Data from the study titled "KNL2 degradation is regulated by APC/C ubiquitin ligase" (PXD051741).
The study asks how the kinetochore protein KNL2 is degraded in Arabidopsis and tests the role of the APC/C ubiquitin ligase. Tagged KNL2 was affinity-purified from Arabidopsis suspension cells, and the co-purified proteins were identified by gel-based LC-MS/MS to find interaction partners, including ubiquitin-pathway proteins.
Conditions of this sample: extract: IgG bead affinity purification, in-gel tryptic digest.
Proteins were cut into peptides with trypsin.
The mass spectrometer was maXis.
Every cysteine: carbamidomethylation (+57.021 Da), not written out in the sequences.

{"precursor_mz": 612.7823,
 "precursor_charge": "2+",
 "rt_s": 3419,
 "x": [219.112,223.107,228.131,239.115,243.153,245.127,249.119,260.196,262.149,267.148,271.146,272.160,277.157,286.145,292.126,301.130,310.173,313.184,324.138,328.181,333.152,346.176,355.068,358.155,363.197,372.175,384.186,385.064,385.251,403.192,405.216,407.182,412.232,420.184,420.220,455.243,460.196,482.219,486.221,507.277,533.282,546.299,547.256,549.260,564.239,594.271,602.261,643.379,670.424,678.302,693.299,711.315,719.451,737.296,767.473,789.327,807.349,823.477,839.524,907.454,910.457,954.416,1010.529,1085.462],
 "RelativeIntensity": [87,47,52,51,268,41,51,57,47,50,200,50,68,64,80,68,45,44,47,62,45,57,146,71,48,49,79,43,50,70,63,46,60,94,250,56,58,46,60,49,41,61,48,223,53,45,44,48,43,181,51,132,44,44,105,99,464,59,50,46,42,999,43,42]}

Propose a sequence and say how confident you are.
  (+26)-IMFEEEGTSR, probability 85%

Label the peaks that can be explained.
a2 = 243.153 | y2-NH3 = 245.127 | y2 = 262.149 | b2 = 271.146 | y3-NH3 = 346.176 | y3 = 363.197 | y4-NH3 = 403.192 | y4 = 420.220 | b4 = 547.256 | y5 = 549.260 | y6 = 678.302 | y7-H2O = 789.327 | y7 = 807.349 | y8 = 954.416 | y9 = 1085.462